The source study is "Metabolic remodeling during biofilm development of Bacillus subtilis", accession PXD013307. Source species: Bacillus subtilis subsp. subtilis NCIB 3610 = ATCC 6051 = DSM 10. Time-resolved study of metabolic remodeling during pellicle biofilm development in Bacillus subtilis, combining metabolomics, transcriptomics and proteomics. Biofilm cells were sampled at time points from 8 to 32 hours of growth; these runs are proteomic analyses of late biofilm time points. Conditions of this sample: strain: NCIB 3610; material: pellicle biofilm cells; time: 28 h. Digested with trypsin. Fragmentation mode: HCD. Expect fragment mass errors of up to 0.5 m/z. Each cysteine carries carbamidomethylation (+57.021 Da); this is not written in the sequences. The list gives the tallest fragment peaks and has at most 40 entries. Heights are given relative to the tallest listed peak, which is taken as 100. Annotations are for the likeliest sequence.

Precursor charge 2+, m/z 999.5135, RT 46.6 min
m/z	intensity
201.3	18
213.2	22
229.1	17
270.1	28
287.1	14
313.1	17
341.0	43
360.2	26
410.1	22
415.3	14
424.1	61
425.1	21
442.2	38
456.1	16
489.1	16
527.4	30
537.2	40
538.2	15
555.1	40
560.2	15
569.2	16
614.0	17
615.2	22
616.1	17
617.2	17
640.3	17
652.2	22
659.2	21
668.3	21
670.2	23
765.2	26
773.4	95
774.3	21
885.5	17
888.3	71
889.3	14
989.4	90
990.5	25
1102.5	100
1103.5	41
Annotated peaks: b2 (229.1) | y3 (360.2) | y4 (489.1) | y5 (560.2) | b6 (569.2) | b7-H2O (652.2) | y6 (659.2) | b7 (670.2) | b8-H2O (765.2) | y7 (773.4) | y7 isotope (774.3) | y17++ (885.5) | y8 (888.3) | y8 isotope (889.3) | y9 (989.4) | y10 (1102.5) | y10 isotope (1103.5)
Likeliest peptide: DLPDGATIILTN[Deamidated]NVAEQGR
Certainty: 0.25
Not ruled out: DLPDGATIILTNN[Deamidated]VAEQGR - 0.15
The doubt is over which residue is modified.
Precursor neutral mass: 1997.012 Da